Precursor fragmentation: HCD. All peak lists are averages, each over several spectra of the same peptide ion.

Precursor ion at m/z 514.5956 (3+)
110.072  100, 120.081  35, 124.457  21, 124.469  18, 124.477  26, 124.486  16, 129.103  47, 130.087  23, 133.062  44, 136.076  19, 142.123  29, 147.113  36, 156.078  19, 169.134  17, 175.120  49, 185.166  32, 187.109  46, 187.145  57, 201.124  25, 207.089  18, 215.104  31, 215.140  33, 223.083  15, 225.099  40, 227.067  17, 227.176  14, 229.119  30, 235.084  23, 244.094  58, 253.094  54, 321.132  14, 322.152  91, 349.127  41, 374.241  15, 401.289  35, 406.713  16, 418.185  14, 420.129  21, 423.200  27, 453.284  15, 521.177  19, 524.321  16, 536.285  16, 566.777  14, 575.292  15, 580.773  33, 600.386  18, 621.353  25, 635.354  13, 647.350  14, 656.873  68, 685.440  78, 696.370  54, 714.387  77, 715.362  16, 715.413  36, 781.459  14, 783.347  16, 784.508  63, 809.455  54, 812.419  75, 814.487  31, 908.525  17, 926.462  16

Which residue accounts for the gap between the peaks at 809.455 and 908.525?
The match is valine (V): gap 99.070, residue mass 99.068.

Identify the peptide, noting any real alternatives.
KGGPLADGIVITPS[+79.9663]H 98%

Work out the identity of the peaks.
156.078: y1
420.129: y3
521.177: y4
453.284: b5
524.321: b6
696.370: b8
809.455: b9
908.525: b10
225.099: y2-98
322.152: y3-98
423.200: y4-98
536.285: y5-98
635.354: y6-98
781.459: a9
244.094: internal ADG
110.072: Imm-H

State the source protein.
Phosphoglucomutase (pgm, P36938), residues 133 to 147.

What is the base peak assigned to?
The peak at m/z 110.072 is assigned to Imm-H, which represents the immonium ion of histidine.